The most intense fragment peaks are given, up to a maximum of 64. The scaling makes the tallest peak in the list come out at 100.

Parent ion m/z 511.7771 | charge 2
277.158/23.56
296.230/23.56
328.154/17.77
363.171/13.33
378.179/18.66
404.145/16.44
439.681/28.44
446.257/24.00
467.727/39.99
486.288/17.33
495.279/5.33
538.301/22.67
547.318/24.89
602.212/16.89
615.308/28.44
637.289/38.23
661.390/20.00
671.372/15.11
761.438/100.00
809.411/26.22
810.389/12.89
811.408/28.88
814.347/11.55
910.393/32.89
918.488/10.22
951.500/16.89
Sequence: NFTLTVAEK 98%
Modifications: none
Theoretical neutral mass: 1021.5444 Da
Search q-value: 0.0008
Protein match: Type IV secretion system putative lipoprotein virB7 (SAMN05444388_10113, A0A1M5FMN5)
Residues: 244-252
Species: Flavobacterium johnsoniae
Neutral mass: 1021.540 Da
Residues the ladder does not order: N1-F2, V6-K9
Matched peaks: 363.17 b3, 446.26 y4, 547.32 y5, 761.44 y7

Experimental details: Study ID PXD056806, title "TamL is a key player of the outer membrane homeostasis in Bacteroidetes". Species sampled: Flavobacterium johnsoniae. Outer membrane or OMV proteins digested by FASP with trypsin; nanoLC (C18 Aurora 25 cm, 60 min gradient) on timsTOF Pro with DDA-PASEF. The sample: medium: CYE medium. Proteins were proteolysed with trypsin. Measured on timsTOF Pro.